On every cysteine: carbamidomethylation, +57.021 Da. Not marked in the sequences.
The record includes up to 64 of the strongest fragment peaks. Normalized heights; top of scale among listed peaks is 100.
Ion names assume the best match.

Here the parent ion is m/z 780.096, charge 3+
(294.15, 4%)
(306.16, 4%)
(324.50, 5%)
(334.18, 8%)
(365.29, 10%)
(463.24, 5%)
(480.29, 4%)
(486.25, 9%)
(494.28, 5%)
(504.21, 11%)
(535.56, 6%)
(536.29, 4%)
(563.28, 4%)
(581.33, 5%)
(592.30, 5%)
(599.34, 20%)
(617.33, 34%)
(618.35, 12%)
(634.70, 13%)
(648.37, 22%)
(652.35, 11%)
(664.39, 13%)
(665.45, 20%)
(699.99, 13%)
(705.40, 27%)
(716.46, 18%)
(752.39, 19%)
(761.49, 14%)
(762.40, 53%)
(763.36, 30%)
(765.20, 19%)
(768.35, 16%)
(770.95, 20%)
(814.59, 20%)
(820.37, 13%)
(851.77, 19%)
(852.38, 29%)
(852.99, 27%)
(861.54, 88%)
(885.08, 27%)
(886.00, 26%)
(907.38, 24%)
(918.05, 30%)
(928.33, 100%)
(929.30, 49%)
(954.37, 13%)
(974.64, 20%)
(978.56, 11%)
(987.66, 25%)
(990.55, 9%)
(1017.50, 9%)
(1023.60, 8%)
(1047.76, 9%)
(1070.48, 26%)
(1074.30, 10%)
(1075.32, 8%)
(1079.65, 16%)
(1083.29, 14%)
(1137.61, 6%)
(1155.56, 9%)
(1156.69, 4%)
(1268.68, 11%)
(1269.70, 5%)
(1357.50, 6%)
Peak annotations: 294.15 (y2 +LR(+6)); 365.29 (y3 +A); 494.28 (y4 +E); 648.37 (y6 +PG); 705.40 (y7 +G); 820.37 (y8 +D); 907.38 (y9 +S); 1070.48 (y10 +Y); 592.30 (y11++ +I); 699.99 (y13++ +SQ); 861.54 (y16++ +PIL); 918.05 (y17++ +L); 974.64 (y18++ +L); 504.21 (b5); 617.33 (b6 +L); 1155.56 (b11); 1268.68 (b12 +I); 716.46 (b13++ +Y); 987.66 (b19++); 1079.65 (b21++ +AL); 852.38 (y16-H2O++); 486.25 (b5-H2O); 599.34 (b6-H2O); 1137.61 (b11-H2O); 978.56 (b19-H2O++); 618.35 (b6 M+1); 1156.69 (b11 M+1); 1269.70 (b12 M+1)
Assignment: TAAFLLPILSQIYSDGPGEALR(+6) (confidence 99%)
Molecular formula: C101[13C]6H170N26O32 | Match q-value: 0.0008 | From protein: ATP-dependent RNA helicase DDX3X (DDX3X, O00571) | Protein positions: 231-252 | Order not fixed by the main ion series: T1-F4, P7-L9, S10-Q11, P17-G18

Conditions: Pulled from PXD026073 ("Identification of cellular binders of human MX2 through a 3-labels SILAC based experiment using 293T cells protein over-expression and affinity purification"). Species sampled: Homo sapiens. The sample: strain: 293T; material: cell lysate; extract: streptavidin affinity purification. Peptides were produced with trypsin as the protease. The experiment used LTQ Orbitrap Velos as its mass spectrometer. The fragment scans are low resolution (about ±0.5 m/z).